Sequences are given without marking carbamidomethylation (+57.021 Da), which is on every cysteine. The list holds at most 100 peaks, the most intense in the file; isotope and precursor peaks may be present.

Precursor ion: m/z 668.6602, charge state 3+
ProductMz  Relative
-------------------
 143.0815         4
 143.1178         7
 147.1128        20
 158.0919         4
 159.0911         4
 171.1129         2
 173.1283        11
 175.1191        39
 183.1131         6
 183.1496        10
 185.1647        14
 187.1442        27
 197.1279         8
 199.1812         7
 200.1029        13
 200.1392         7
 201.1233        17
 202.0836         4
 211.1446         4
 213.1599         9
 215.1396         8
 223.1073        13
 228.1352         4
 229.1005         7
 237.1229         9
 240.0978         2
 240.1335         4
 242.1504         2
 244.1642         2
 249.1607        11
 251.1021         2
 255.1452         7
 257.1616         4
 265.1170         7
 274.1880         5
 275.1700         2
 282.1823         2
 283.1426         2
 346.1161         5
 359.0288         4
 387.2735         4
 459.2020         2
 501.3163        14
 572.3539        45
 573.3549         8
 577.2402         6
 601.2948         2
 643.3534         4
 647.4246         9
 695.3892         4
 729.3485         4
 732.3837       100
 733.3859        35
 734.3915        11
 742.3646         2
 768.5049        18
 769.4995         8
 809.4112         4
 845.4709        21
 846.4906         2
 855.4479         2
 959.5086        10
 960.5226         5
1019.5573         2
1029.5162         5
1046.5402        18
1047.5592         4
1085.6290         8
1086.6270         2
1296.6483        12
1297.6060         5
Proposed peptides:
- AAGMTYISYSNICANIVR	firm
Modifications: only the fixed ones
Chemical formula: C86H138N24O27S2
Bonds covered: 12 of 17
Measured neutral mass: 2002.959 Da
Order not fixed by the main ion series: M4-I7, S8-Y9
Assignments:
b2: 143.0815
y1-17: 158.0919
internal-IS-28: 173.1283
y1: 175.1191
internal-IS-18: 183.1131
internal-IV-28: 185.1647
b3: 200.1029
internal-NI-28: 200.1392
internal-IS: 201.1233
internal-SN: 202.0836
internal-IV: 213.1599
internal-SY-28: 223.1073
internal-NI: 228.1352
internal-TY-28: 237.1229
internal-SY: 251.1021
y2-17: 257.1616
internal-TY: 265.1170
y2: 274.1880
internal-CAN: 346.1161
y3: 387.2735
internal-NICA: 459.2020
y4: 501.3163
y5: 572.3539
y5 iso1: 573.3549
b6-18: 577.2402
y6: 732.3837
y6 iso1: 733.3859
y6 iso2: 734.3915
y7: 845.4709
y8: 959.5086
y9-17: 1029.5162
y9: 1046.5402
y11: 1296.6483

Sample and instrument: The specimen is from Arabidopsis thaliana. Protease used: trypsin. These spectra were measured on Q Exactive.